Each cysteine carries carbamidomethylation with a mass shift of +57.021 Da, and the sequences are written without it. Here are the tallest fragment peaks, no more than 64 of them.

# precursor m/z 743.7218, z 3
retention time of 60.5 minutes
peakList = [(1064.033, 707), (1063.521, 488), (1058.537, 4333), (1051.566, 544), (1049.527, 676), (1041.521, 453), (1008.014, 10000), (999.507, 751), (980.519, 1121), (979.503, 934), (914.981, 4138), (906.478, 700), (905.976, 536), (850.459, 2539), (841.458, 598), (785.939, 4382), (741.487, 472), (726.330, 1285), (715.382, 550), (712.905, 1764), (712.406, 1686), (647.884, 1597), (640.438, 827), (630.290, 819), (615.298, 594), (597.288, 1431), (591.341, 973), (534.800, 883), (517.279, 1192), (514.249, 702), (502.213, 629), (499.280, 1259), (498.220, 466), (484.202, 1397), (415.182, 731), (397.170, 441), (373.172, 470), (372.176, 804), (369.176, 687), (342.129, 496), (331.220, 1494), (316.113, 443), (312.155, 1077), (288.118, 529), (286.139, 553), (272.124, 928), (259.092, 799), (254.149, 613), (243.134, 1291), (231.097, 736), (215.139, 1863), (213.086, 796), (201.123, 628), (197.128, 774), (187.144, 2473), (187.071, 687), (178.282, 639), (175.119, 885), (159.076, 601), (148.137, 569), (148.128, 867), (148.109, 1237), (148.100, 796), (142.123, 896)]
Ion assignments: y1 +R = 175.119; y2 +R = 331.220; y9++ = 499.280; y10++ +A = 534.800; y11++ +L = 591.341; y12++ +L = 647.884; y13++ +E = 712.406; y14++ +F = 785.939; y15++ +E = 850.459; y16++ +E = 914.981; y17++ +E = 979.503; y18++ +G = 1008.014; y19++ +T = 1058.537; b2 +LT = 215.139; y9-NH3 = 980.519; y10-NH3 = 1051.566; y15-H2O++ = 841.458; y16-H2O++ = 905.976; y18-NH3++ = 999.507; y19-H2O++ = 1049.527; b2-H2O = 197.128; b3-H2O = 254.149; a2 = 187.144; TG internal = 159.076; GE internal = 187.071; EE-CO internal = 231.097; EL internal = 243.134; EE internal = 259.092; TGE internal = 288.118; GEE internal = 316.113; y13++ 13C = 712.905; y16-H2O++ 13C = 906.478
Peptide candidates: {"LTGEEEFELLAGPLGLNDRR": "firm"}
PTMs: none | Monoisotopic mass: 2228.1437 Da | Precursor mass error: -0.1 ppm | Matched intensity: 68% | Bonds covered: 13 of 19 | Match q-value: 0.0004 | Taxon: Homo sapiens | Precursor neutral mass: 2228.144 Da

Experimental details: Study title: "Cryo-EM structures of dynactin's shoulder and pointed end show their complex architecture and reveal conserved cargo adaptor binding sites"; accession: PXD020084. Organism: Homo sapiens. Experimental condition: run type: fraction series; material: purified dynactin complex from brain; treatment: BS3 crosslinking; dose: 1.5 mM BS3; time: 2 hours crosslinking at 4 °C; extract: peptide size exclusion crosslink enrichment; fraction: SEC fraction 10. The enzyme used for digestion was trypsin. MS/MS acquired on Orbitrap Fusion Lumos.